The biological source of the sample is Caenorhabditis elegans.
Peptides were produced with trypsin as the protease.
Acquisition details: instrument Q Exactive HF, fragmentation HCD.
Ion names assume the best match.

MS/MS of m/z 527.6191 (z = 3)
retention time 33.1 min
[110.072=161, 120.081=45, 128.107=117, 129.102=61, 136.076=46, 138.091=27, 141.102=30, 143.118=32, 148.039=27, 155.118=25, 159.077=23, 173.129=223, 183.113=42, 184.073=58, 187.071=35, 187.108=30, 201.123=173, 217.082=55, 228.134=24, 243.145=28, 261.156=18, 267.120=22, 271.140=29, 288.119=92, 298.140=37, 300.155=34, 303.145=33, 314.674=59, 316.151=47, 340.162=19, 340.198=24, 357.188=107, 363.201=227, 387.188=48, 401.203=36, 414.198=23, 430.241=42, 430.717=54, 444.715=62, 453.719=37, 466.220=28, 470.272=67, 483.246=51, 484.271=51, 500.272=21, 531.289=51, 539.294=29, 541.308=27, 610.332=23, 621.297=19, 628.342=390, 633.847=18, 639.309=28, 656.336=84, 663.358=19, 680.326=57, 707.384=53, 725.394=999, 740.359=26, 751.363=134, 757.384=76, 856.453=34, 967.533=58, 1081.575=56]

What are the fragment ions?
  159.077 DA-CO internal
  173.129 a2
  183.113 b2-H2O
  187.071 DA internal
  187.108 y2
  201.123 b2
  217.082 TD internal
  228.134 LN internal
  288.119 TDA internal
  298.140 b3-H2O
  300.155 DAL internal
  314.674 y6++
  316.151 b3
  340.198 K[GG]P internal
  357.188 NK[GG] internal
  363.201 y7++
  387.188 b4
  401.203 TDAL internal
  414.198 DALN internal
  430.241 y4
  470.272 LNK[GG] internal
  484.271 y8++
  500.272 b5
  531.289 y5
  539.294 PPTSR internal
  541.308 ALNK[GG] internal
  610.332 y6-H2O
  628.342 y6
  707.384 y7-H2O
  725.394 y7
  856.453 b7
  967.533 y8
  1081.575 y9

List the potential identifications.
VTDALNK[GG]PPTSRPA
Estimated probability: 99%
Lower-ranked matches: none

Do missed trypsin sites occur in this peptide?
The peptide contains none.

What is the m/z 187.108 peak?
The ion at m/z 187.108 is y2, corresponding to the last 2 residues (PA), charge 1+.

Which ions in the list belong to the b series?
b2, b3, b4, b5 and b7.